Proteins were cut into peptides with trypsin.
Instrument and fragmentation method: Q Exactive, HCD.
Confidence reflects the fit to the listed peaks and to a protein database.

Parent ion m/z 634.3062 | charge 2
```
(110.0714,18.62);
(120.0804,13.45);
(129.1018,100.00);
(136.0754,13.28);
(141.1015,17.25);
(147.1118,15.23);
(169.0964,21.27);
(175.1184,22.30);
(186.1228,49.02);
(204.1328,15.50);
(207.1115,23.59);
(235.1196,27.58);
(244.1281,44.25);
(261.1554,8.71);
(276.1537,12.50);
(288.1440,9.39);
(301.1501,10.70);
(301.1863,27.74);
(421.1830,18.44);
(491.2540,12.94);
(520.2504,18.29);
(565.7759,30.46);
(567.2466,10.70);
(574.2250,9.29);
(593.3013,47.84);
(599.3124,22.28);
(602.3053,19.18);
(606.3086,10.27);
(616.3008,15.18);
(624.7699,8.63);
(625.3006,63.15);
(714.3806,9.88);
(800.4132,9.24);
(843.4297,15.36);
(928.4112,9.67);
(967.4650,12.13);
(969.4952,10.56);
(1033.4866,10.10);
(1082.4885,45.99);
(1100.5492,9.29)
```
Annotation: y1 = 147.1118 | y2 = 261.1554 | y3 = 421.1830 | y4 = 520.2504 | y8 = 967.4650 | y9 = 1082.4885 | b2 = 186.1228 | b3 = 301.1501 | y1-H2O = 129.1018 | y2-NH3 = 244.1281 | y5-NH3 = 616.3008 | b2-NH3 = 169.0964 | precursor-H2O^2 = 625.3006 | Y immonium = 136.0754
ID: GKN[Deamidated]GNYIVC[Carbamidomethyl]NK, probability 99%
Theoretical neutral mass: 1266.6027 Da
Error: -3.8 ppm
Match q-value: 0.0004
Order not shown by the fragments: G1-K2, G4-I7